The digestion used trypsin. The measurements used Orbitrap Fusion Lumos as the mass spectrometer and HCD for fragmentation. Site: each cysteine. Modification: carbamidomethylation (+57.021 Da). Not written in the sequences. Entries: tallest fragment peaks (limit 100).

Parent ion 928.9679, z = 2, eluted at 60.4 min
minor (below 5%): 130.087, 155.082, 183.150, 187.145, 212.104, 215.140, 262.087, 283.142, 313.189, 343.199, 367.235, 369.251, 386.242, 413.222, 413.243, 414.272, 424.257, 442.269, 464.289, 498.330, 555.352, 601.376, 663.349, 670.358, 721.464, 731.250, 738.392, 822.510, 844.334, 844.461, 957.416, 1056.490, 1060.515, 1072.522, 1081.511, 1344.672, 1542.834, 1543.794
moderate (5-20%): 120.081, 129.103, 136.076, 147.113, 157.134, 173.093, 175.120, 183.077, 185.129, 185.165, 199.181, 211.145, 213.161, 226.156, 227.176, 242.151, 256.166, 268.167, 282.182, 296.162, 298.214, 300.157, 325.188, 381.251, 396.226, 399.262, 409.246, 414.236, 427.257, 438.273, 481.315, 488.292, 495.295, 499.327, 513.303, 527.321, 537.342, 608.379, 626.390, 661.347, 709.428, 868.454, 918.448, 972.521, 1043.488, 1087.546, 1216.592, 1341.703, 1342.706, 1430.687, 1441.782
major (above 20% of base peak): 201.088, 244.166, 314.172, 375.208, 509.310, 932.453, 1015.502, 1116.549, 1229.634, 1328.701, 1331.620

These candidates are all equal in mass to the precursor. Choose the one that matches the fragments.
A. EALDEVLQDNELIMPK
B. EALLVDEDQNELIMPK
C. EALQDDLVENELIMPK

The answer is B. How many b and y ions match? 10 for A, 14 for B and 9 for C.

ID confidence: very strong
Interpreted peaks:
129.103 y(1)-H2O
130.087 y(1)-NH3
147.113 y(1)
173.093 a(2)
183.077 b(2)-H2O
201.088 b(2)
226.156 y(2)-H2O
244.166 y(2)
296.162 b(3)-H2O
298.214 int ALL
314.172 b(3)
375.208 y(3)
399.262 a(4)
409.246 b(4)-H2O
427.257 b(4)
488.292 y(4)
601.376 y(5)
844.461 y(7)
972.521 y(8)
1087.546 y(9)
1216.592 y(10)
1331.620 y(11)
1430.687 y(12)
Probable co-eluting peptide: ALGATIVLTPGAEGMGGAIR, 2+, precursor 928.01. Ions: y(1) 175.120, b(2) 185.129, b(3) 242.151, b(4) 313.189, b(5) 414.236, b(6) 527.321, b(7) 626.390, y(7) 661.347, y(10) 918.448, y(11) 1015.502, y(12) 1116.549, y(13) 1229.634, y(14) 1328.701, y(15) 1441.782, y(16) 1542.834